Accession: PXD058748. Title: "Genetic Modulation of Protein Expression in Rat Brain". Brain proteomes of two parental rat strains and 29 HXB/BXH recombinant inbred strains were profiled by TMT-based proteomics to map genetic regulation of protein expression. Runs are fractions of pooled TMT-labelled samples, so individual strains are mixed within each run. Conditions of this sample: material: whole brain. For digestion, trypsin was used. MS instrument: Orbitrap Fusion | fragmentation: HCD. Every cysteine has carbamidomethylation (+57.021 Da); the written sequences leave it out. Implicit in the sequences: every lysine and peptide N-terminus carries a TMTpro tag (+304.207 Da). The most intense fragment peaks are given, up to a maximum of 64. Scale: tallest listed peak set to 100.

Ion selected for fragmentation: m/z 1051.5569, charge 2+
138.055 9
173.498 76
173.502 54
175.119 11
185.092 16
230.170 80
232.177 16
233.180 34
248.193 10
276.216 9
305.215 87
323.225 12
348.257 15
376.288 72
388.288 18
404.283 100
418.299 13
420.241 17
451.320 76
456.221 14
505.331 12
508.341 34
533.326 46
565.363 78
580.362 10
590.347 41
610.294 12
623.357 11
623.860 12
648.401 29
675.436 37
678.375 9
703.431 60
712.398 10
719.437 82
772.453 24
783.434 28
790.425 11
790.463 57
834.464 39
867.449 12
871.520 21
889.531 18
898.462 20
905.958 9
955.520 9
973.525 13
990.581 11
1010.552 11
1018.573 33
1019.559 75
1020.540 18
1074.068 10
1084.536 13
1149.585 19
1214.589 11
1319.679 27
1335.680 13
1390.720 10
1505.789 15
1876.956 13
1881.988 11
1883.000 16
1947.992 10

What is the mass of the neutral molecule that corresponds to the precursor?
(m/z − 1.00728) × 2 = 2101.099 Da.

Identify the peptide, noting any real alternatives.
1) VEGLSVEWDAM(ox)GGK (confidence 0.99)

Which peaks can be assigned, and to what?
305.215 whole tag; 376.288 a1; 404.283 b1; 451.320 y1; 505.331 a2; 508.341 y2; 533.326 b2; 565.363 y3; 590.347 b3; 648.401 y4-CH4SO; 675.436 a4; 703.431 b4; 712.398 y4; 719.437 y5-CH4SO; 772.453 b5-H2O; 783.434 y5; 790.463 b5; 834.464 y6-CH4SO; 871.520 b6-H2O; 889.531 b6; 898.462 y6; 990.581 a7; 1018.573 b7; 1019.559 prec-CH4SO^2; 1020.540 y7-CH4SO; 1084.536 y7; 1149.585 y8-CH4SO; 1319.679 b9; 1335.680 y10-CH4SO; 1390.720 b10; 1505.789 y12-CH4SO

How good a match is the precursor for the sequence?
The computed m/z is 1051.5578; the error is therefore -0.9 ppm.